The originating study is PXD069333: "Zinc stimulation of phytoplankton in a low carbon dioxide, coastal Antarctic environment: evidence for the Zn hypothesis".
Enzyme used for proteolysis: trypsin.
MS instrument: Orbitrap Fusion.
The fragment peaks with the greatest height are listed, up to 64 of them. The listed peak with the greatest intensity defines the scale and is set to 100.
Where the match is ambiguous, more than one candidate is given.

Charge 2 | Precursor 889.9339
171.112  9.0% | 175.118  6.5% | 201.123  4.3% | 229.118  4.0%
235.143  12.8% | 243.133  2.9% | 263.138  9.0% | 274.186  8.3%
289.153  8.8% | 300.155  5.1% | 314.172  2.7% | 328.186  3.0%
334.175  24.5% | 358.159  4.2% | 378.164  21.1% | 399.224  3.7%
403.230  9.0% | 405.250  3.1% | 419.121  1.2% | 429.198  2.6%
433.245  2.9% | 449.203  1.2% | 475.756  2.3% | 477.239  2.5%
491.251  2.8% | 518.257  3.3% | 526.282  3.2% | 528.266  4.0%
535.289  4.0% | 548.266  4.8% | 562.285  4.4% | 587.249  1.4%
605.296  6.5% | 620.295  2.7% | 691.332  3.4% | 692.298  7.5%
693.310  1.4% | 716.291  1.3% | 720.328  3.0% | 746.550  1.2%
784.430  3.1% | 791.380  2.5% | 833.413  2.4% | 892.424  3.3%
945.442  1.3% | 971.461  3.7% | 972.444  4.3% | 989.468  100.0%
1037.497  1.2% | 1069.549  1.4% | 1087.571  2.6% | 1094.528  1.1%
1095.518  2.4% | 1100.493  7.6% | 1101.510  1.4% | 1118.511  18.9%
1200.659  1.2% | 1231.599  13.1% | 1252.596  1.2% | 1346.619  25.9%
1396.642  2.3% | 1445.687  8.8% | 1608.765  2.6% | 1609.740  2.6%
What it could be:
1. AVYVDLEPTVC[Propionamide]DEVR (confidence 0.90)
PTMs: propionamide on C11
Explained intensity: 80%
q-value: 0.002
What each peak is: [(989.468, "y8"), (1346.619, "y11"), (334.175, "b3"), (378.164, "int YVD"), (1118.511, "y9"), (1231.599, "y10"), (235.143, "int VY-CO"), (263.138, "int VY"), (403.230, "y3"), (171.112, "b2"), (1445.687, "y12"), (274.186, "y2"), (1100.493, "y9-H2O"), (692.298, "y5"), (175.118, "y1"), (548.266, "b5"), (201.123, "int TV"), (972.444, "y8-NH3"), (358.159, "int DLE"), (229.118, "int DL"), (971.461, "y8-H2O"), (518.257, "y4"), (892.424, "y7"), (405.250, "a4"), (328.186, "int VDL"), (433.245, "b4"), (243.133, "int LE"), (491.251, "int YVDL"), (1608.765, "y13"), (1087.571, "b10"), (791.380, "y6"), (587.249, "int PTVC[Propionamide]D"), (1069.549, "b10-H2O"), (716.291, "int PTVC[Propionamide]DE"), (419.121, "int C[Propionamide]DE")]